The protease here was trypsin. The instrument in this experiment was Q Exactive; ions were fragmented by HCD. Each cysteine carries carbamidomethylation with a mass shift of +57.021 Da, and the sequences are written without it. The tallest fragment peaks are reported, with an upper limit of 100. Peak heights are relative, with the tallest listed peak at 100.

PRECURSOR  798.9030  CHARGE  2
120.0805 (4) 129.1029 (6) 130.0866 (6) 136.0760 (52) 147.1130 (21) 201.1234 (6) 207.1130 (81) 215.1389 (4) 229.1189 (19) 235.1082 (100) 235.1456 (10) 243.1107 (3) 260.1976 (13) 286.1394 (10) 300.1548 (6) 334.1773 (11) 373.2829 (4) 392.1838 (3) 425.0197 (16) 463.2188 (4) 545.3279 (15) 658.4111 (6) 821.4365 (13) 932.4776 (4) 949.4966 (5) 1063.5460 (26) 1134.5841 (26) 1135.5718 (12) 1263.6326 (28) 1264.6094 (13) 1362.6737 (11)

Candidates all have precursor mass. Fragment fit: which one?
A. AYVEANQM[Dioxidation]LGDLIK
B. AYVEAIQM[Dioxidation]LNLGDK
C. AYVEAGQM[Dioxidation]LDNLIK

A fits best.

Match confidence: fairly high
Ions assigned: y1+ = 147.1130 | y2+ = 260.1976 | y3+ = 373.2829 | y5+ = 545.3279 | y6+ = 658.4111 | y7+ = 821.4365 | y8+ = 949.4966 | y9+ = 1063.5460 | y10+ = 1134.5841 | y11+ = 1263.6326 | y12+ = 1362.6737 | b2+ = 235.1082 | b3+ = 334.1773 | b4+ = 463.2188 | y1-H2O+ = 129.1029 | y1-NH3+ = 130.0866 | y8-NH3+ = 932.4776 | a2+ = 207.1130 | int. VE-CO = 201.1234 | int. VE = 229.1189 | int. NQ = 243.1107 | int. LGD = 286.1394 | int. VEA = 300.1548 | int. YVE = 392.1838 | imm. Y = 136.0760